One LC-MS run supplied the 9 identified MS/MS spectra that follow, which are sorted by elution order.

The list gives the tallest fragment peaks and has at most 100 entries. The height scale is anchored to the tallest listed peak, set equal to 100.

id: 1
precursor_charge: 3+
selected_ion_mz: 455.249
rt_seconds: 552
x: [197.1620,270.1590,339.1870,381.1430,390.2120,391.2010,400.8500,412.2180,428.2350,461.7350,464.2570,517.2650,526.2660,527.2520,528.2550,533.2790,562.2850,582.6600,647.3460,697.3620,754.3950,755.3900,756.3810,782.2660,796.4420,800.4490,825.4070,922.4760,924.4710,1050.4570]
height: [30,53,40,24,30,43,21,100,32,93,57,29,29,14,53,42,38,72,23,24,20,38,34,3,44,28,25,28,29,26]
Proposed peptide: LKAEPAGAVHGGEK
ID confidence: 90%
Calculated monoisotopic mass: 1362.7256 Da; Matched intensity: 32%; Backbone bonds with an ion: 6 of 13; From protein: NADH:ubiquinone oxidoreductase 24 kD subunit (CHLRE_10g450400v5, Q6V9B3)
Peak identities: b5++ = 270.1590 | y10++ = 461.7350 | y11-H2O++ = 517.2650 | y11++ = 526.2660 | y5 = 527.2520 | internal-PAGAVH = 533.2790 | y7 = 697.3620 | y8 = 754.3950 | y9 = 825.4070 | y10 = 922.4760

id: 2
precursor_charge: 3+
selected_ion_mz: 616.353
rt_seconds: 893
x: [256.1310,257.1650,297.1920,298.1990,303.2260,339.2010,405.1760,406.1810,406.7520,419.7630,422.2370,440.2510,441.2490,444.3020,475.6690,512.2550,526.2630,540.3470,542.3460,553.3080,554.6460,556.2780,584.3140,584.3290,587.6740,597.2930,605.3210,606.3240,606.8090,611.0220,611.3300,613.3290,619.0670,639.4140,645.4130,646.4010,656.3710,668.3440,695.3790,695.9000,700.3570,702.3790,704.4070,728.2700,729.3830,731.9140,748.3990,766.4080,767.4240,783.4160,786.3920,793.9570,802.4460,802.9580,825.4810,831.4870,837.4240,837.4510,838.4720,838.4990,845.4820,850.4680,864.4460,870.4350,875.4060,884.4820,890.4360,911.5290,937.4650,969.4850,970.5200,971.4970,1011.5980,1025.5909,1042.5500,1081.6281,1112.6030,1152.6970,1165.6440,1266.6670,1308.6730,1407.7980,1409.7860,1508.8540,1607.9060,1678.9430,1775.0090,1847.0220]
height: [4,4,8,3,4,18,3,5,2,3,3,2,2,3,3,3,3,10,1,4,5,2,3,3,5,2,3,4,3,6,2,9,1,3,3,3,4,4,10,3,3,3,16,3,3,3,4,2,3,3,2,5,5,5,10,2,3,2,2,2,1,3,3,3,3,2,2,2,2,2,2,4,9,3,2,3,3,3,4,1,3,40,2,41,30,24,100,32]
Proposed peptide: APAVTPSAAAGKDAVPAKPK
ID confidence: 99%
Calculated monoisotopic mass: 1846.0312 Da; Matched intensity: 42%; Backbone bonds with an ion: 11 of 19; From protein: Ribosomal protein L27 (CHLRE_01g053600v5, A0A2K3E880)
Peak identities: internal-PSA = 256.1310 | internal-PAK = 297.1920 | b4 = 339.2010 | b5-H2O = 422.2370 | b5 = 440.2510 | y5 = 540.3470 | b7-H2O = 606.3240 | y6 = 639.4140 | b8 = 695.3790 | y15-NH3++ = 695.9000 | y15++ = 704.4070 | b17-H2O++ = 729.3830 | b9-H2O = 748.3990 | b9 = 766.4080 | b18++ = 802.4460 | y8 = 825.4810 | b10 = 837.4510 | y11 = 1081.6281 | y15 = 1407.7980 | y16 = 1508.8540 | y17 = 1607.9060 | y18 = 1678.9430

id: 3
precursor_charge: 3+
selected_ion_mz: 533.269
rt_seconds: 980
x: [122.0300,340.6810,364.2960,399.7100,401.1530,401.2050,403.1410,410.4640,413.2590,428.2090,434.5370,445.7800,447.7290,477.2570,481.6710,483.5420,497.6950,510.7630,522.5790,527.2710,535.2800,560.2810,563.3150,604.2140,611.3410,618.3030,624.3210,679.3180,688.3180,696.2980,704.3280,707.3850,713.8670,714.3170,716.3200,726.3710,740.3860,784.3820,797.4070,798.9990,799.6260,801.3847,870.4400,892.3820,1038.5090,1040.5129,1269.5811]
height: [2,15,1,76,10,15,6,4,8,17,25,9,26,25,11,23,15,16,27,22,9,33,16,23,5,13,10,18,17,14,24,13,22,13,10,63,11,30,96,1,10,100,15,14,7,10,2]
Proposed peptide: GGGGRPPFAPSGPGSGSR
ID confidence: 90%
Calculated monoisotopic mass: 1596.7757 Da; Matched intensity: 45%; Backbone bonds with an ion: 5 of 17; From protein: Uncharacterized protein (CHLRE_06g254600v5, A0A2K3DM91)
Peak identities: y10-NH3++ = 428.2090 | b10++ = 447.7290 | b12-H2O++ = 510.7630 | precursor-H2O+++ = 527.2710 | y6 = 560.2810 | y8 = 704.3280 | y15++ = 713.8670 | b8 = 726.3710 | b9 = 797.4070 | y9 = 801.3847 | b12 = 1038.5090

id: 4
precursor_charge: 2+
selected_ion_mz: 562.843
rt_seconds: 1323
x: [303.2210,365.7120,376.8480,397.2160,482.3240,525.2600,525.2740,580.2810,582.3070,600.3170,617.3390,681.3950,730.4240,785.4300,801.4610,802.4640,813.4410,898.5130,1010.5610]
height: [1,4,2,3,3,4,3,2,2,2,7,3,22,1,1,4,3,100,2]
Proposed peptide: LIPALNEAKR
ID confidence: 90%
Calculated monoisotopic mass: 1123.6713 Da; Matched intensity: 81%; Backbone bonds with an ion: 4 of 9; From protein: Uncharacterized protein (CHLRE_16g695050v5, A0A2K3CS97)
Peak identities: y6++ = 365.7120 | y5-NH3 = 600.3170 | y5 = 617.3390 | y6 = 730.4240 | y7 = 801.4610 | y8 = 898.5130

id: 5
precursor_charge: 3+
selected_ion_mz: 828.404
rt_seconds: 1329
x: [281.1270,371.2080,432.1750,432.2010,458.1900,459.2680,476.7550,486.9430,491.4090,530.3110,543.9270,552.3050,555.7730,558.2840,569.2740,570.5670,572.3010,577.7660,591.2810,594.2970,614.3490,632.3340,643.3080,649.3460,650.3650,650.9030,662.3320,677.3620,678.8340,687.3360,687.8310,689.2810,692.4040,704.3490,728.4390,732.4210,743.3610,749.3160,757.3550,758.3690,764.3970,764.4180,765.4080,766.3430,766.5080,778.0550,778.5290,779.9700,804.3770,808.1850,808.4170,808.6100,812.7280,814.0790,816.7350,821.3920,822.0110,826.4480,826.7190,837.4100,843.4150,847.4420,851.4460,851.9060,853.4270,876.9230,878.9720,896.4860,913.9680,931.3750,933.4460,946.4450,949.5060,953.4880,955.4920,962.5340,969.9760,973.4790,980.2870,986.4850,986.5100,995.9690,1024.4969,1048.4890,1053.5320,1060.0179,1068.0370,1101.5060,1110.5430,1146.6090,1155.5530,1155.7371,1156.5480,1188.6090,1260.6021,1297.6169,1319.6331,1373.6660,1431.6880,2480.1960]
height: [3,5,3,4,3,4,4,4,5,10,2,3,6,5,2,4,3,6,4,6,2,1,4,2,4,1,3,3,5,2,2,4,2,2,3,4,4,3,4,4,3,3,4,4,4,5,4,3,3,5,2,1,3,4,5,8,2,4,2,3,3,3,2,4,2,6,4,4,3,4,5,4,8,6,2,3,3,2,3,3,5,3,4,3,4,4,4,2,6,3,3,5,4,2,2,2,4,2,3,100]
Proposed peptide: ITKDGVAASTDGADAGTTSSFAAGGVR
ID confidence: 90%
Calculated monoisotopic mass: 2482.1936 Da; Matched intensity: 16%; Backbone bonds with an ion: 11 of 26; From protein: Small ribosomal subunit protein uS9c (CHLRE_02g106750v5, A0A2K3E2Q3)
Peak identities: y4-NH3 = 371.2080 | y5 = 459.2680 | y10++ = 476.7550 | y6 = 530.3110 | y12++ = 555.7730 | b13++ = 594.2970 | b6 = 614.3490 | b14-NH3++ = 643.3080 | y7 = 677.3620 | b15++ = 687.3360 | b17-H2O++ = 757.3550 | y8 = 764.3970 | y9 = 851.4460 | b19-NH3++ = 851.9060 | b23++ = 1048.4890 | y11 = 1053.5320 | y12 = 1110.5430 | b15 = 1373.6660

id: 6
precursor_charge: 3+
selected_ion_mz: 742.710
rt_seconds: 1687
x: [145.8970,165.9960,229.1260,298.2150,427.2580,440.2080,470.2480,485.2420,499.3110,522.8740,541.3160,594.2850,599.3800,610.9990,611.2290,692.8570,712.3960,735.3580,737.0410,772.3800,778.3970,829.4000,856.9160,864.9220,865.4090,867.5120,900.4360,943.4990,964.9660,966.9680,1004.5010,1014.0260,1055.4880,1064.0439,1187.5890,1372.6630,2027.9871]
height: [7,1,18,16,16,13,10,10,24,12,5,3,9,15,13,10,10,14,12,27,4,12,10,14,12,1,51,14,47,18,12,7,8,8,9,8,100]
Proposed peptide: VVVEAANGPTTPEGDMVLRDR
ID confidence: 90%
Calculated monoisotopic mass: 2225.1110 Da; Matched intensity: 59%; Backbone bonds with an ion: 8 of 20; From protein: Glutamate dehydrogenase (CHLRE_05g232150v5, A0A2K3DS23)
Peak identities: b3 = 298.2150 | b4 = 427.2580 | y4-H2O = 541.3160 | y10++ = 594.2850 | y13-NH3++ = 735.3580 | precursor-NH3+++ = 737.0410 | y14++ = 772.3800 | y15++ = 829.4000 | y16++ = 864.9220 | y17++ = 900.4360 | y18++ = 964.9660 | y20++ = 1064.0439 | y10 = 1187.5890 | y12-NH3 = 1372.6630 | y19 = 2027.9871

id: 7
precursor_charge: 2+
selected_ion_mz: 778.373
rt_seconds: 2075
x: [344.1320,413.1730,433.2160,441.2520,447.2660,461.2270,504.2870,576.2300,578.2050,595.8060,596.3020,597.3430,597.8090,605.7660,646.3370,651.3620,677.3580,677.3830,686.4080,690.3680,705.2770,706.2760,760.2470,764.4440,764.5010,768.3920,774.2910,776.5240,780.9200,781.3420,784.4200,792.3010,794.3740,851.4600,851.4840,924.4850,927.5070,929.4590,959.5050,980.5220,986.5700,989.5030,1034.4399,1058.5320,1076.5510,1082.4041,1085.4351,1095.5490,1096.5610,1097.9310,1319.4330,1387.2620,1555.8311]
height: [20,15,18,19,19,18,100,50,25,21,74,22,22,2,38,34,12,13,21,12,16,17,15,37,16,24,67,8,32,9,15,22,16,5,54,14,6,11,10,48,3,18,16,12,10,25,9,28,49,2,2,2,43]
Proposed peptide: [-17.0265]-QSYVDESLFGGSKR
ID confidence: 99%
Calculated monoisotopic mass: 1554.7314 Da; Matched intensity: 42%; Backbone bonds with an ion: 8 of 13; From protein: Cilia- and flagella-associated protein 45 (CFAP45, A8I9E8)
Peak identities: y4 = 447.2660 | y5 = 504.2870 | b5 = 576.2300 | y11++ = 597.8090 | y6 = 651.3620 | b6 = 705.2770 | y7 = 764.4440 | b7-H2O = 774.2910 | b7 = 792.3010 | y8 = 851.4840 | y9 = 980.5220 | b9-H2O = 1034.4399 | y10 = 1095.5490

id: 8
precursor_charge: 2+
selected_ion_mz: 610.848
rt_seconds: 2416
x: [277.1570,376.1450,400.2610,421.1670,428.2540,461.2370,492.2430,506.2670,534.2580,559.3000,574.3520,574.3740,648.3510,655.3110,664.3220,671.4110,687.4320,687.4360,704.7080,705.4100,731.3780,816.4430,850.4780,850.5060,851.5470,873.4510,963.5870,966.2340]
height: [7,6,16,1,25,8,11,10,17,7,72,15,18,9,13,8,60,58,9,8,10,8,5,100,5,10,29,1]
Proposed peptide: AGELYITNVLK
ID confidence: 90%
Calculated monoisotopic mass: 1219.6812 Da; Matched intensity: 54%; Backbone bonds with an ion: 4 of 10
Peak identities: internal-LY = 277.1570 | internal-YITN = 492.2430 | b5 = 534.2580 | y5 = 574.3520 | y6 = 687.4360 | y7 = 850.5060 | y8 = 963.5870

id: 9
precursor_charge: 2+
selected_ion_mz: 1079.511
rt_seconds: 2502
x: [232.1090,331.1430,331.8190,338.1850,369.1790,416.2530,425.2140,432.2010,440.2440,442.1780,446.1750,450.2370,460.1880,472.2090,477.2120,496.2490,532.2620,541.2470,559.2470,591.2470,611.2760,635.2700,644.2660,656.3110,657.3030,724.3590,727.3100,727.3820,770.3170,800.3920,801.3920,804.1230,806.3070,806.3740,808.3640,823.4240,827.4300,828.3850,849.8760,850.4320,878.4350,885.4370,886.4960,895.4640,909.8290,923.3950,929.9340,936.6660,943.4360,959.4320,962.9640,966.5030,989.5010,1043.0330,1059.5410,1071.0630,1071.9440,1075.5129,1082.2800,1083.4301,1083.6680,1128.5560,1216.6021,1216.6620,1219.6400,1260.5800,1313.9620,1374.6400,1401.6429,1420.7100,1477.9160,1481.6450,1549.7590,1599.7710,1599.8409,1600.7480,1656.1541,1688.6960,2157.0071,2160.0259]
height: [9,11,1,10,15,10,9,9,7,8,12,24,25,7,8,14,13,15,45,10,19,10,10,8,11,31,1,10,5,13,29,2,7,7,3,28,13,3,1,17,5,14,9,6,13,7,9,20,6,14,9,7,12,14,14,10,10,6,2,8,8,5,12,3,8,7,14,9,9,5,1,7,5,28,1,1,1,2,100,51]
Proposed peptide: ELGC[+57.0215]VPTADSYAAVIDASYR
ID confidence: 99%
Calculated monoisotopic mass: 2157.0048 Da; Matched intensity: 33%; Backbone bonds with an ion: 14 of 19; From protein: Pentacotripeptide-repeat region of PRORP domain-containing protein (CHLRE_09g412150v5, A0A2K3DFQ8)
Peak identities: internal-LGC[+57.0215] = 331.1430 | y2 = 338.1850 | y3 = 425.2140 | b4-H2O = 442.1780 | b4 = 460.1880 | y4 = 496.2490 | b5-H2O = 541.2470 | b5 = 559.2470 | y5 = 611.2760 | internal-PTADSY = 635.2700 | b6 = 656.3110 | y12-NH3++ = 657.3030 | y6 = 724.3590 | y15++ = 800.3920 | y7 = 823.4240 | b8 = 828.3850 | y17++ = 929.9340 | b9 = 943.4360 | y10 = 1128.5560 | y13 = 1401.6429 | y15 = 1599.7710

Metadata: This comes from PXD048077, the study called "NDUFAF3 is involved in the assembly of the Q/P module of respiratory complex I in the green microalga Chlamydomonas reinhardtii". organism=Chlamydomonas reinhardtii. Sample details: material: purified mitochondria; extract: immunoprecipitation eluate. Enzymatic digestion was performed using trypsin. Analysis was carried out on Q Exactive.